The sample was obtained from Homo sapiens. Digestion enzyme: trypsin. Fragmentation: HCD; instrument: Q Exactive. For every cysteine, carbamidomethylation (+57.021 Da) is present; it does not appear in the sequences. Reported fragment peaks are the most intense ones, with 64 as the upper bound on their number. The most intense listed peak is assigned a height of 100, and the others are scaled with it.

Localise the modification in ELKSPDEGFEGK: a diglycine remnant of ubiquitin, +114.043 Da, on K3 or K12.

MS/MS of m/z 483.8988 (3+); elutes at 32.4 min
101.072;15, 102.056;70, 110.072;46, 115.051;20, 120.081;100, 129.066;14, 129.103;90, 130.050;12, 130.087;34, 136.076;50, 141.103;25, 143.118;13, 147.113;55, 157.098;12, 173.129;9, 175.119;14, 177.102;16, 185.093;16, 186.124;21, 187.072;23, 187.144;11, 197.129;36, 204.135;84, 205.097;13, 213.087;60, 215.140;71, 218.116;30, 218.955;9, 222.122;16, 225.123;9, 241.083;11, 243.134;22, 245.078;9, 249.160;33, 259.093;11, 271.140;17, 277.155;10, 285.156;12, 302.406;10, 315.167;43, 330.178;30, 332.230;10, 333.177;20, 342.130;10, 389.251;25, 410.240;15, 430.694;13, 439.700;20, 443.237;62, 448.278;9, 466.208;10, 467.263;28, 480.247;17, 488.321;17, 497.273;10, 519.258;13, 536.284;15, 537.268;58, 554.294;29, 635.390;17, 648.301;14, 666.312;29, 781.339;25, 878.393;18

Localized to K3: ELK[GG]SPDEGFEGK. A fit to y1 at 147.113, y2 at 204.135 and y5 at 537.268 is obtained with K3 and not with K12.

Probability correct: 0.99
Marked peaks: 147.113 y1, 204.135 y2, 333.177 y3, 480.247 y4, 537.268 y5, 666.312 y6, 781.339 y7, 878.393 y8, 439.700 y8^2, 243.134 b2, 129.103 y1-H2O, 130.087 y1-NH3, 186.124 y2-H2O, 315.167 y3-H2O, 519.258 y5-H2O, 648.301 y6-H2O, 430.694 y8-H2O^2, 225.123 b2-H2O, 467.263 b3-H2O, 554.294 b4-H2O, 102.056 a1, 215.140 a2, 157.098 int. SP-CO, 177.102 int. GF-CO, 185.093 int. SP, 187.072 int. EG, 205.097 int. GF, 213.087 int. PD, 245.078 int. DE, 330.178 int. K[GG]S, 342.130 int. PDE, 120.081 immonium F